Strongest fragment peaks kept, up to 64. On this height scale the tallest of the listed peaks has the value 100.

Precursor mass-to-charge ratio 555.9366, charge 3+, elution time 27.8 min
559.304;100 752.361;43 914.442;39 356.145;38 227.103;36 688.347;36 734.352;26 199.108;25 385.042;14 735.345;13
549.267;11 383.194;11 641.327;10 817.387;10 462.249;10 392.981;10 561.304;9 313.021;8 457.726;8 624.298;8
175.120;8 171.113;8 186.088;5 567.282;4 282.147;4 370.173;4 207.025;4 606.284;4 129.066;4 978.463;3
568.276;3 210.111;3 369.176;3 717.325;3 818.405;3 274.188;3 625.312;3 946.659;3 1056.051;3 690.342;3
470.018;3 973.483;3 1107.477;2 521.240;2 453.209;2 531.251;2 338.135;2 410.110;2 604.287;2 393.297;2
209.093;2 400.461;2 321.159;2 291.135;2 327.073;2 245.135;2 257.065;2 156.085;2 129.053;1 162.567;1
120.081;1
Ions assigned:
171.113	a2
175.120	y1
186.088	int(GQ)
199.108	b2
209.093	int(PE-H2O)
227.103	int(PE)
274.188	y2
282.147	int(PPS)
338.135	int(PEE-H2O)
356.145	int(PEE)
369.176	int(PSPS)
370.173	int(PSGQ)
383.194	b4
457.726	y8++
462.249	y4
549.267	b6-H2O
559.304	y5
567.282	b6
606.284	b7-H2O
624.298	b7
688.347	y6
734.352	y14++
752.361	b8
817.387	y7
914.442	y8
978.463	b10
Matches:
1. TPPSPSGQPEEPGMVR	confident, 99%
PTMs: none; Calculated mass: 1664.7828 Da; Explained intensity: 77%; Cleavages seen: 11 of 15; Protein: SH3KBP1-binding protein 1 (SHKBP1, Q8TBC3); Measured neutral mass: 1664.788 Da; Residues whose order the peaks leave open: T1-P2, P3-S4, P5-S6, G13-M14

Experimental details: The sample originates from Homo sapiens. enzyme=trypsin. Fragmentation technique: HCD.